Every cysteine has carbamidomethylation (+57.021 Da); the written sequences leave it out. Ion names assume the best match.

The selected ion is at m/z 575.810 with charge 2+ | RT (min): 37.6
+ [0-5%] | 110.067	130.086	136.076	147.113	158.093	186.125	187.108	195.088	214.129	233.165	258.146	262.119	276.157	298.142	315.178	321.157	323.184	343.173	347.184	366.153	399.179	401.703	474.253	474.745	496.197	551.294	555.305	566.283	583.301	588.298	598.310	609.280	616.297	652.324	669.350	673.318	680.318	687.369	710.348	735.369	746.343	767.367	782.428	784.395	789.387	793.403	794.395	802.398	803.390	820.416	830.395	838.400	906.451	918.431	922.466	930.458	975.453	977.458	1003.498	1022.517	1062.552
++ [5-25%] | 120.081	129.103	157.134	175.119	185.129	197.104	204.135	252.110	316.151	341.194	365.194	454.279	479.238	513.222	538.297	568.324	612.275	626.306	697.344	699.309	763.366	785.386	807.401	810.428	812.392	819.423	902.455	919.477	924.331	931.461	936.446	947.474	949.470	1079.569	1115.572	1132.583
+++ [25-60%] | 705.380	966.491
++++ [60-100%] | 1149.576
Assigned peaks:
| m/z | ion |
|---|---|
| 147.113 | y1 |
| 204.135 | y2 |
| 341.194 | y3 |
| 454.279 | y4 |
| 568.324 | y5 |
| 705.380 | y6 |
| 819.423 | y7 |
| 966.491 | y8 |
| 1079.569 | y9 |
| 185.129 | b2 |
| 583.301 | b5 |
| 697.344 | b6 |
| 810.428 | b7 |
| 129.103 | y1-H2O |
| 130.086 | y1-NH3 |
| 186.125 | y2-H2O |
| 187.108 | y2-NH3 |
| 323.184 | y3-H2O |
| 551.294 | y5-NH3 |
| 802.398 | y7-NH3 |
| 401.703 | y7-NH3^2+ |
| 949.470 | y8-NH3 |
| 1062.552 | y9-NH3 |
| 680.318 | b6-NH3 |
| 793.403 | b7-NH3 |
| 930.458 | b8-NH3 |
| 157.134 | a2 |
| 555.305 | a5 |
| 669.350 | a6 |
| 782.428 | a7 |
| 195.088 | internal HG |
| 252.110 | internal NH |
| 262.119 | internal FN |
| 365.194 | internal HNI |
| 366.153 | internal NHN |
| 399.179 | internal FNH |
| 479.238 | internal NHNI |
| 513.222 | internal FNHN |
| 120.081 | imm(F) |
Best match: ALFNHNIHGK
ID confidence: 99%
Modifications: none; Monoisotopic mass: 1149.6043 Da; Share of listed intensity explained: 49%; Bonds covered: 9 of 9; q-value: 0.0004; Measured neutral mass: 1149.605 Da; Cleavage: one end was not made by the enzyme

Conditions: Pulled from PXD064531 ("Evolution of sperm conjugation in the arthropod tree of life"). Sample details: organism: Cuerna striata; material: spermatostyles (pooled from several males); extract: SDS-PAGE gel slice, in-gel tryptic digest; fraction: gel slice 2. Protein digestion was performed with trypsin. MS used: Orbitrap Fusion Lumos.